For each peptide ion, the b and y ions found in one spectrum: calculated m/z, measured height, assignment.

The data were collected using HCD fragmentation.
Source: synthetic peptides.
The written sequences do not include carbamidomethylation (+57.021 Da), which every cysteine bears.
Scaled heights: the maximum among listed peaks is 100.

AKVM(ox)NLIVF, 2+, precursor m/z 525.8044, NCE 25
166.086[68] [y1+]
200.139[2] [b2+]
265.155[60] [y2+]
337.189[16] [b6++]
378.239[1] [y3+]
393.731[18] [b7++]
443.265[4] [b8++]
446.243[3] [b4+]
560.286[4] [b5+]
673.370[36] [b6+]
786.454[100] [b7+]
885.523[56] [b8+]

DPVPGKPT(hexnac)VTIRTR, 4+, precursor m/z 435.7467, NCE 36
175.119[11] [y1+]
213.087[50] [b2+]
276.167[2] [y2+]
312.155[12] [b3+]
373.238[3] [y6++]
382.887[3] [y8+++]
425.586[2] [y9+++]
476.944[18] [y11+++]
525.301[11] [y7++]
545.352[2] [y4+]
573.828[100] [y8++]
637.875[8] [y9++]
646.399[6] [y5+]
666.386[34] [y10++]
714.912[10] [y11++]
745.468[3] [y6+]
1146.648[2] [y8+]

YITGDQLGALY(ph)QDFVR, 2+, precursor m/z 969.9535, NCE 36
175.119[22] [y1+]
274.187[6] [y2+]
277.155[19] [b2+]
378.202[4] [b3+]
421.256[39] [y3+]
536.283[10] [y4+]
546.250[1] [y8++]
550.251[4] [b5+]
664.341[11] [y5+]
678.309[3] [b6+]
907.371[25] [y6+]
1020.455[27] [y7+]
1091.492[24] [y8+]
1148.514[100] [y9+]
1261.598[27] [y10+]
1504.683[1] [y12+]
1561.705[4] [y13+]
1662.752[4] [y14+]

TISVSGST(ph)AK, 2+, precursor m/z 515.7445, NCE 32
147.113[10] [y1+]
215.139[43] [b2+]
218.150[5] [y2+]
302.171[10] [b3+]
465.221[2] [y9++]
543.217[10] [y5+]
630.249[39] [y6+]
729.318[11] [y7+]
816.350[100] [y8+]

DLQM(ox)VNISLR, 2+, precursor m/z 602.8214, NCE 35
175.119[11] [y1+]
229.118[9] [b2+]
288.203[3] [y2+]
357.177[9] [b3+]
375.235[21] [y3+]
488.319[9] [y4+]
488.766[2] [y8++]
504.212[6] [b4+]
602.362[100] [y5+]
701.430[32] [y6+]
848.466[17] [y7+]
976.524[7] [y8+]